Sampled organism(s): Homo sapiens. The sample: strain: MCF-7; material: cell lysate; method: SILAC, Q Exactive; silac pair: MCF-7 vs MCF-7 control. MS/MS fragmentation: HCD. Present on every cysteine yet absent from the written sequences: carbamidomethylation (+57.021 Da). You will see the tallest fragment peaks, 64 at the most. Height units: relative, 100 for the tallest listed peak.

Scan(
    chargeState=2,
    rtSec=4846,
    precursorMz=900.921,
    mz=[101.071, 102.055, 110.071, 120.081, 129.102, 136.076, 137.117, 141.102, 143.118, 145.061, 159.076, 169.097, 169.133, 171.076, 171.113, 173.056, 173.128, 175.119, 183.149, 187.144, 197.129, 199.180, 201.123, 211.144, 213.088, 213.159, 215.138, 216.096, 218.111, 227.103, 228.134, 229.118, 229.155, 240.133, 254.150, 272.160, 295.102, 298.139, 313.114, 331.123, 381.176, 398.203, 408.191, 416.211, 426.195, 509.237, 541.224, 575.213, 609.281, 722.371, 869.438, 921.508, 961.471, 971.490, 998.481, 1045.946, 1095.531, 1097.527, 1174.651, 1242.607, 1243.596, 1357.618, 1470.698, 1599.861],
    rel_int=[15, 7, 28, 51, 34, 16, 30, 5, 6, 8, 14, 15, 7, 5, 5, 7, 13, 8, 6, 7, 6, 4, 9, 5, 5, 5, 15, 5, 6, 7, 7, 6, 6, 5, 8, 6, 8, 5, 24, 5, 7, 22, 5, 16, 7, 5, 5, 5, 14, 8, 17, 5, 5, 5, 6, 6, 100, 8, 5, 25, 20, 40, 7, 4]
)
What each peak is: 175.119 is y1; 609.281 is y5; 722.371 is y6; 869.438 is y7; 998.481 is y8; 1095.531 is y9; 1242.607 is y10; 1357.618 is y11; 1470.698 is y12; 173.056 is b2; 331.123 is b4; 313.114 is b4-H2O; 426.195 is b5-H2O; 541.224 is b6-H2O; 145.061 is a2; 159.076 is internal-GT; 187.144 is internal-TI-CO; 197.129 is internal-TI-H2O; 201.123 is internal-ID-CO; 215.138 is internal-TI; 227.103 is internal-PE; 229.118 is internal-ID; 254.150 is internal-GTI-H2O; 272.160 is internal-GTI; 102.055 is imm(E); 120.081 is imm(F)
Proposed peptide: GN[Deamidated]GTIDFPEFLTMMAR
ID confidence: 0.99
Elemental formula: C79H121N19O25S2; Calculated mass: 1799.8222 Da; Measured neutral mass: 1799.827 Da; Order not shown by the fragments: G1-N2, G3-T4, T12-A15